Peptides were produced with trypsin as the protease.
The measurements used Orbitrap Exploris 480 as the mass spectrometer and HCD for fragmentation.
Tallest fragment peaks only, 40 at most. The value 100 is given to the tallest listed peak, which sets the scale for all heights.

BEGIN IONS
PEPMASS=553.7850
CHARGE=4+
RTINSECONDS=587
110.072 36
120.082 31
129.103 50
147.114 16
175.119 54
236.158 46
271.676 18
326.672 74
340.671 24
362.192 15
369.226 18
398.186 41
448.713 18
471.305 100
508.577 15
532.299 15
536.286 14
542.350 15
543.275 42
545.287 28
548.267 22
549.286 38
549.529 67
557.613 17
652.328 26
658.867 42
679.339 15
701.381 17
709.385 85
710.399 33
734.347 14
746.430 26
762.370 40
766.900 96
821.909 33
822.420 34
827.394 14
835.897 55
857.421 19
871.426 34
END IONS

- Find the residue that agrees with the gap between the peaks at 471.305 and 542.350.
  That is a gap of 71.045, so it matches alanine (A) (residue mass 71.037).

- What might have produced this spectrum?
  TRPMGHDTIERGDGFAPAKR - firm

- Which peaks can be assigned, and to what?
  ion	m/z
y4	471.305
y14++	766.900
y13++	709.385
precursor-NH3++++	549.529
b15++	835.897
y1	175.119
y4++	236.158
y12++	658.867
b5	543.275
b7++	398.186
b14++	762.370
precursor-H2O++++	549.286
imm. H	110.072
b16++	871.426
imm. F	120.082
y7	746.430
y18+++	652.328
b6++	340.671
y5++	271.676
b8++	448.713
b14+++	508.577
y5	542.350
b15-NH3++	827.394

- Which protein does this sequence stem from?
  Ribosomal RNA small subunit methyltransferase A (rsmA, A0A4V0YQU4, Solidesulfovibrio carbinolicus), residues 2 to 21.